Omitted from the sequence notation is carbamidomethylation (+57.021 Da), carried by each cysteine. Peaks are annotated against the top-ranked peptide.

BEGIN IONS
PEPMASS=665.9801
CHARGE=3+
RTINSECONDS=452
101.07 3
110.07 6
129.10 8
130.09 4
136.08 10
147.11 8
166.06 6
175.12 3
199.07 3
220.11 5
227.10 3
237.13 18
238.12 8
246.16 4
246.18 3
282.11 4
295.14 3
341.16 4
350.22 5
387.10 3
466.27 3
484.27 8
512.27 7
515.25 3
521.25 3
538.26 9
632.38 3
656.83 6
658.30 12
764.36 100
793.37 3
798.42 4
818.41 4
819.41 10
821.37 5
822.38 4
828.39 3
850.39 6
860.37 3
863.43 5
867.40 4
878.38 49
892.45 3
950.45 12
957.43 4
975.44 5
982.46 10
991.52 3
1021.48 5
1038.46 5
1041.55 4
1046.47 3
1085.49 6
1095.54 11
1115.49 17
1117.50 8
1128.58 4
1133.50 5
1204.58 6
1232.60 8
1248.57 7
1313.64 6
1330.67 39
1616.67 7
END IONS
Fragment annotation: 175.12 y1, 246.16 y2, 538.26 y4, 764.36 y6, 863.43 y7, 950.45 y8, 1021.48 y9, 658.30 b6, 821.37 b7, 878.38 b8, 975.44 b9, 1046.47 b10, 1133.50 b11, 237.13 b2-17, 860.37 b8-18, 957.43 b9-18, 1115.49 b11-18, 793.37 a7, 227.10 int. PE, 136.08 Imm-Y
Best hit: RPMSGEYGPASVPEYEAR
Match probability: 99%
Chemical formula: C86H130N24O29S
Matched intensity: 51%
Bonds covered: 10 of 17
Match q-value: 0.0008
Precursor neutral mass: 1994.918 Da

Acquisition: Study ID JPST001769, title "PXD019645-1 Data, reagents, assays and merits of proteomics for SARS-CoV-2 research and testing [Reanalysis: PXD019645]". Enzymatic digestion was performed using trypsin. Recorded on Orbitrap Fusion Lumos.